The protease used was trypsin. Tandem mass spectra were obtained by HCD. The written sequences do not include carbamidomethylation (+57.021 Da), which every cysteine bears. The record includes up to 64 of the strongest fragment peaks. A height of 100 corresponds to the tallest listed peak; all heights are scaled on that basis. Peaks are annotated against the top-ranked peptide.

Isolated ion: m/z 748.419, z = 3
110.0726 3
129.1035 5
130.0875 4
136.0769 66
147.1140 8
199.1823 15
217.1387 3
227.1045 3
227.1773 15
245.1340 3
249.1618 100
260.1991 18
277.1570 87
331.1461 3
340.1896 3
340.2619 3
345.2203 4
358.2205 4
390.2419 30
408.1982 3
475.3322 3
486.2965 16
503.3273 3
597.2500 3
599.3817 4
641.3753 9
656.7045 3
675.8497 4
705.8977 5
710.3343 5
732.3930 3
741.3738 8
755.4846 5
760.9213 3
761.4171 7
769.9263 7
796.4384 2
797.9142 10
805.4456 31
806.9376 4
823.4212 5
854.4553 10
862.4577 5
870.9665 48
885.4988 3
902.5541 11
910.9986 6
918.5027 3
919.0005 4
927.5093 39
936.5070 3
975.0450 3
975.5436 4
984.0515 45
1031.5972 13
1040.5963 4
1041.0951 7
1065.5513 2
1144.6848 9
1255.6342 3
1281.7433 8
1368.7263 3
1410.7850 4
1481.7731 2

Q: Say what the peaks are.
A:
| m/z | ion |
|---|---|
| 147.11 | y1 |
| 260.20 | y2 |
| 486.30 | y4 |
| 599.38 | y5 |
| 755.48 | y6 |
| 902.55 | y7 |
| 1031.60 | y8 |
| 1144.68 | y9 |
| 1281.74 | y10 |
| 641.38 | y10(2+) |
| 1410.79 | y11 |
| 705.90 | y11(2+) |
| 769.93 | y12(2+) |
| 805.45 | y13(2+) |
| 870.97 | y14(2+) |
| 927.51 | y15(2+) |
| 984.05 | y16(2+) |
| 1040.60 | y17(2+) |
| 277.16 | b2 |
| 390.24 | b3 |
| 503.33 | b4 |
| 129.10 | y1-H2O |
| 130.09 | y1-NH3 |
| 760.92 | y12-H2O(2+) |
| 761.42 | y12-NH3(2+) |
| 796.44 | y13-H2O(2+) |
| 862.46 | y14-NH3(2+) |
| 918.50 | y15-H2O(2+) |
| 975.05 | y16-H2O(2+) |
| 975.54 | y16-NH3(2+) |
| 919.00 | b15-H2O(2+) |
| 249.16 | a2 |
| 475.33 | a4 |
| 199.18 | internal LL-CO |
| 217.14 | internal LM-CO |
| 227.10 | internal PE |
| 227.18 | internal LL |
| 245.13 | internal LM |
| 331.15 | internal MAQ |
| 340.19 | internal LPE |
| 340.26 | internal LLL |
| 358.22 | internal LLM |
| 110.07 | immonium H |
| 136.08 | immonium Y |
| 1041.10 | y17(2+) M+1 |

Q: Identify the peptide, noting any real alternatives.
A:
1. YLLLMAQEHLEFRLPEIK: 0.99

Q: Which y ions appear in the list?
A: y1, y2, y4, y5, y6, y7, y8, y9, y10, y11, y12, y13, y14, y15, y16 and y17.

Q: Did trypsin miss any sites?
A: Total missed: 1 (after R13).